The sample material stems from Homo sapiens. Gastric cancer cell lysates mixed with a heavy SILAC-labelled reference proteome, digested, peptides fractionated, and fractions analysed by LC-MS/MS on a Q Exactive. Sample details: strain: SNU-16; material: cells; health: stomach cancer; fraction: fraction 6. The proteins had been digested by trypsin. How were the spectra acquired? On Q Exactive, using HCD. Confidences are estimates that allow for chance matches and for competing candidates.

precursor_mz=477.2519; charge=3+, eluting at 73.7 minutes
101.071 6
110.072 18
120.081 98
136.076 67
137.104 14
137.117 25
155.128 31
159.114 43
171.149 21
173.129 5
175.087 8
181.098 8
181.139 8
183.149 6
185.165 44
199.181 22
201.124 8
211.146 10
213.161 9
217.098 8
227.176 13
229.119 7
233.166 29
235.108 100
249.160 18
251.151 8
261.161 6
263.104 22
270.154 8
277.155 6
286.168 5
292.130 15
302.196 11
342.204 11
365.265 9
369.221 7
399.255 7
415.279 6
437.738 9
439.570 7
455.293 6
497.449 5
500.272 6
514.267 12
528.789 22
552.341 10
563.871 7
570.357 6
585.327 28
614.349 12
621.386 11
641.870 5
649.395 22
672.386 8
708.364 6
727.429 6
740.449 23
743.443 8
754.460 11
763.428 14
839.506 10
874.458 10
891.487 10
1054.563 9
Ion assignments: 155.128 is y(1) +K[Label:13C(6)15N(2)], 302.196 is y(2) +F, 415.279 is y(3) +I, 552.341 is y(4) +H, 649.395 is y(5) +P, 763.428 is y(6) +N, 891.487 is y(7) +Q, 1054.563 is y(8) +Y, 263.104 is b(2) +DF, 137.117 is y(1)-H2O, 874.458 is y(7)-NH3, 437.738 is y(7)-NH3++, 235.108 is a(2), 233.166 is int(FI-CO), 249.160 is int(IY-CO), 251.151 is int(HI), 261.161 is int(FI), 277.155 is int(IY), 292.130 is int(YQ), 101.071 is imm. Q, 110.072 is imm. H, 120.081 is imm. F, 136.076 is imm. Y
Potential peptides:
#1 DFIYQNPHIFK[Label:13C(6)15N(2)] | 99%
Modified residues: a heavy SILAC label on K11 | Formula: C63[13C]6H96N14[15N]2O17 | Calculated mass: 1428.7281 Da | Precursor error: +4.0 ppm | Bond coverage: 9 of 10 | Species: Homo sapiens | Order not shown by the fragments: D1-F2